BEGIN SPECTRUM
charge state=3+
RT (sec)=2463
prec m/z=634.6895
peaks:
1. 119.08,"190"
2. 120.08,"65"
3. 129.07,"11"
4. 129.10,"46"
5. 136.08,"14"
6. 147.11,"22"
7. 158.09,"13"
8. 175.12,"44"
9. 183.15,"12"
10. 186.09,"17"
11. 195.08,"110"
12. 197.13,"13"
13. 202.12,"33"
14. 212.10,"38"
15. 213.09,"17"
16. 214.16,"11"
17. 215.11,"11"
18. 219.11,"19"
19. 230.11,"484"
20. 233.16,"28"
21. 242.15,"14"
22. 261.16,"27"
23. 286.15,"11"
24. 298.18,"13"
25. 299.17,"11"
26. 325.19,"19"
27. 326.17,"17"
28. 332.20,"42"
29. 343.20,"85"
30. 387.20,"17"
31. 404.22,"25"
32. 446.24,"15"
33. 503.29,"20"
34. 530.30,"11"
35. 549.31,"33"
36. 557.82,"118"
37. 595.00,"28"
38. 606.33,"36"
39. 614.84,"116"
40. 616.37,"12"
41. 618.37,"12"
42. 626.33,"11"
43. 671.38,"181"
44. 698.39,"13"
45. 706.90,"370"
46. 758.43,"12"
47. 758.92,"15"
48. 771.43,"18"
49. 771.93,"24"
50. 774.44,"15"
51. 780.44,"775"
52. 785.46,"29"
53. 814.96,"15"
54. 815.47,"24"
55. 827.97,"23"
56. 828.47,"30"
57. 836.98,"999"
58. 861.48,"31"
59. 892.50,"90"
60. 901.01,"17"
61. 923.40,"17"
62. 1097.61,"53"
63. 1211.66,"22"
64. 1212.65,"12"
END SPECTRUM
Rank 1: TQLFALNPRSGTLVTAGR
Chance of being right: 99%
Alternative assignments: -
Modifications: none
Chemical formula: C83H140N26O25
Calculated monoisotopic mass: 1901.0483 Da
Intensity explained: 86%
Order not fixed by the main ion series: P8-R9, G11-L13, T15-G17
Annotation:
- 836.98: y(16)^2+
- 780.44: y(15)^2+
- 230.11: b(2)
- 706.90: y(14)^2+
- 671.38: y(13)^2+
- 557.82: y(11)^2+
- 614.84: y(12)^2+
- 892.50: y(17)-NH3^2+
- 343.20: b(3)
- 120.08: immonium F
- 1097.61: y(11)-NH3
- 175.12: y(1)
- 332.20: int. LFA
- 212.10: b(2)-H2O
- 606.33: y(12)-NH3^2+
- 549.31: y(11)-NH3^2+
- 202.12: a(2)
- 861.48: y(9)
- 828.47: y(16)-H2O^2+ 13C
- 233.16: int. LF-CO
- 261.16: int. LF
- 404.22: y(4)
- 771.93: y(15)-NH3^2+
- 827.97: y(16)-H2O^2+
- 503.29: y(5)
- 219.11: int. FA
- 325.19: b(3)-H2O
- 771.43: y(15)-H2O^2+
- 213.09: b(2)-NH3
- 387.20: y(4)-NH3
- 901.01: y(17)^2+
- 326.17: b(3)-NH3
- 774.44: y(8)
- 446.24: int. FALN
- 242.15: int. QL
- 698.39: y(14)-NH3^2+
- 158.09: y(1)-NH3
- 214.16: int. QL-CO
- 215.11: y(2)-NH3
- 286.15: y(3)-NH3
- 299.17: int. ALN
- 129.07: int. AG

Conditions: Experimental condition: run type: standard. Fragment ions were generated by HCD. Origin: chemical peptide synthesis.